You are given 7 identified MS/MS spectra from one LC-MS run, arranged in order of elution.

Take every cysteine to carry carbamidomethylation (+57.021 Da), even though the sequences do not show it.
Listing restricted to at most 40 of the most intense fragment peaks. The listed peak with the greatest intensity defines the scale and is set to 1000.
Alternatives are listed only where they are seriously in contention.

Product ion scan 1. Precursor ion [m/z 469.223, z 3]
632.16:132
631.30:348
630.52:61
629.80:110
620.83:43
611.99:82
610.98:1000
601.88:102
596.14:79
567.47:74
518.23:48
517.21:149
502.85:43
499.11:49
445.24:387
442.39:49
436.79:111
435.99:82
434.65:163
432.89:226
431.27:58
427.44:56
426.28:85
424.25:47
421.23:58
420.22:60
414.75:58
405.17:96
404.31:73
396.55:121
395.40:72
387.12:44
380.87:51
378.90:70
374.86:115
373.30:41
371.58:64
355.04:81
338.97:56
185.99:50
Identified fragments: 185.99 = b2, 445.24 = y7 2+, 502.85 = y8 2+, 517.21 = b5, 518.23 = b5 13C, 567.47 = y9 2+, 601.88 = y10-H2O 2+, 610.98 = y10 2+, 629.80 = b11 2+
Top hit: GKSEDAKRQEEE
Certainty: 99%

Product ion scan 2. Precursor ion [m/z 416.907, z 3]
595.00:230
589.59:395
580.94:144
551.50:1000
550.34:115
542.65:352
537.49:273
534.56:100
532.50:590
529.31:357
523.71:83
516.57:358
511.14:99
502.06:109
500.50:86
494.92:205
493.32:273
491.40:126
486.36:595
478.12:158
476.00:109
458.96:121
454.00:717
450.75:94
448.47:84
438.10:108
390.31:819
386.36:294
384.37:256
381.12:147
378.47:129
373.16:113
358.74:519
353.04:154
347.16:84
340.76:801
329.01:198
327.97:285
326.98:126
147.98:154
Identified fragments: 147.98 = y1, 438.10 = b7 2+ or b4-NH3, 476.00 = y7 2+, 494.92 = b8 2+, 532.50 = y8 2+, 551.50 = b9 2+, 589.59 = y9 2+
Top hit: ANLRKYKNIE
Certainty: 99%

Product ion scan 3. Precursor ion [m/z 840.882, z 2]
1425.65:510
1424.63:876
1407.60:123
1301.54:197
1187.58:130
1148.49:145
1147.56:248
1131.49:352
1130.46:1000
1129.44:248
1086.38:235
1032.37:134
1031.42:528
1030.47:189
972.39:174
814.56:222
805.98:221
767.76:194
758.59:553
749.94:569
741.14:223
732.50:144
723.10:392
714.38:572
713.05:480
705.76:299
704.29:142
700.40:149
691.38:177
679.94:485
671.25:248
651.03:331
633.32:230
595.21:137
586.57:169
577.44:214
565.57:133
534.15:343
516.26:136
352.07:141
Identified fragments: 534.15 = y6, 577.44 = b5-H2O, 595.21 = b5, 633.32 = y7, 691.38 = b6-H2O, 713.05 = y14 2+, 972.39 = y10, 1030.47 = b9-H2O, 1031.42 = b9-NH3, 1032.37 = b9-NH3 13C, 1086.38 = y11, 1129.44 = b10-H2O, 1147.56 = b10, 1148.49 = b10 13C, 1187.58 = b11-NH3, 1301.54 = b12-NH3, 1407.60 = y14-NH3, 1424.63 = y14, 1425.65 = y14 13C
Top hit: QQPLQNHSDVGNGSAE
Certainty: 90%

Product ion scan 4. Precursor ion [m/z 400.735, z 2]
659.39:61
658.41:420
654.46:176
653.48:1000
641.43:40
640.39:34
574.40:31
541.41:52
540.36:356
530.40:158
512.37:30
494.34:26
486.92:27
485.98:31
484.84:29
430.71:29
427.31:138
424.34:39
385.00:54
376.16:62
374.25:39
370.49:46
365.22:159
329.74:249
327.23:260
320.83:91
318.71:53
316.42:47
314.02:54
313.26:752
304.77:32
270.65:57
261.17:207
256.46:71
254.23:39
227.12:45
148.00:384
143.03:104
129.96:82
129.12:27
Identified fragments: 143.03 = b2, 148.00 = y1, 254.23 = b3-NH3, 261.17 = y2, 320.83 = y5-H2O 2+, 327.23 = b6 2+, 329.74 = y5 2+, 365.22 = y6 2+, 374.25 = y3, 427.31 = b4, 530.40 = y4, 540.36 = b5, 541.41 = b5 13C, 640.39 = y5-H2O, 641.43 = y5-NH3, 653.48 = b6, 654.46 = b6 13C, 658.41 = y5, 659.39 = y5 13C
Top hit: AAQRLLE
Certainty: 99%

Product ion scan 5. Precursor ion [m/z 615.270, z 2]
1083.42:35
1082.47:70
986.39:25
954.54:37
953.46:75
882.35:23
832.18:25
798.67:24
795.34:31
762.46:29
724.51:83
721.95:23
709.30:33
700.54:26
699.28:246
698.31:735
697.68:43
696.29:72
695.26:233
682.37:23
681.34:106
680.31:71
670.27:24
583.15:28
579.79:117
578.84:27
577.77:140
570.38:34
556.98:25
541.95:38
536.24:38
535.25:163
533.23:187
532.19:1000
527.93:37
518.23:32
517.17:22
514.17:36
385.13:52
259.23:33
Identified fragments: 514.17 = y5-H2O, 517.17 = b4-H2O, 518.23 = b4-NH3, 532.19 = y5, 533.23 = y5 13C, 535.25 = b4, 536.24 = b4 13C, 670.27 = a5, 680.31 = b5-H2O, 681.34 = b5-NH3, 682.37 = b5-NH3 13C, 695.26 = y6, 696.29 = y6 13C, 698.31 = b5, 699.28 = b5 13C, 795.34 = b6, 882.35 = b7, 953.46 = b8, 954.54 = b8 13C, 986.39 = y8, 1082.47 = b9, 1083.42 = b9 13C
Top hit: DKQYYPSAEE
Certainty: 99%

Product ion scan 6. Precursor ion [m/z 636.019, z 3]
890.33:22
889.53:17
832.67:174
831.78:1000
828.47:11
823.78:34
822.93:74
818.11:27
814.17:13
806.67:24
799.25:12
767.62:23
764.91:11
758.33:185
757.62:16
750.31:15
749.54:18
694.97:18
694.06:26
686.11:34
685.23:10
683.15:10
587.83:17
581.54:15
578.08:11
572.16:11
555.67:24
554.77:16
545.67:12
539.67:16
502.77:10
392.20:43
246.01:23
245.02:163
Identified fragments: 245.02 = y2, 392.20 = y3, 555.67 = b12 2+, 694.06 = b14 2+, 758.33 = b15 2+, 831.78 = b16 2+
Top hit: KAGIEKAGGKAVIYQFPE
Certainty: 90%

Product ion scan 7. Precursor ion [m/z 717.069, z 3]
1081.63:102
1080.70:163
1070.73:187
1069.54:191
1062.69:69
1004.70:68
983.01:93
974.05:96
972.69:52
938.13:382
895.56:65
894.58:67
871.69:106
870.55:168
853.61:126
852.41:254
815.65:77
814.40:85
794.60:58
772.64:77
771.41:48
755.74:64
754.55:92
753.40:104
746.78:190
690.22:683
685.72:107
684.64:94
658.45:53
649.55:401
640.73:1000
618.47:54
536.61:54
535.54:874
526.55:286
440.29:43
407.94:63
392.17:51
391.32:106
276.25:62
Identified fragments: 276.25 = y2, 407.94 = y8 2+, 526.55 = y11-H2O 2+, 535.54 = y11 2+, 618.47 = y6, 640.73 = y13 2+, 658.45 = b6, 690.22 = y14 2+, 746.78 = y15 2+, 753.40 = b7-H2O, 771.41 = b7, 814.40 = y8, 852.41 = b17 2+ or b8-H2O, 870.55 = b8, 871.69 = b8 13C, 972.69 = y10, 1062.69 = b10-H2O, 1069.54 = y11, 1080.70 = b10, 1081.63 = b10 13C
Top hit: SVPFNLLVPIPGTPVGDAVKE
Certainty: 90%

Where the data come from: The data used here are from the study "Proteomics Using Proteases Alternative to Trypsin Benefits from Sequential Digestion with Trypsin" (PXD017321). Sample source (organism): Schizosaccharomyces pombe OY26. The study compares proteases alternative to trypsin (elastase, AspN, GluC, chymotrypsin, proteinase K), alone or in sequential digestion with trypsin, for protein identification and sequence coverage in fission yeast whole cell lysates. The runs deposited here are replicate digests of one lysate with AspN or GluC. Experimental condition: strain: oy26; material: whole cell lysate; extract: in-gel digest with GluC. Proteolytic enzyme: Glu-C. Mass spectrometer: LTQ Orbitrap Elite. Fragmentation method: CID. Fragment masses are of low resolution, good to about 0.5 m/z.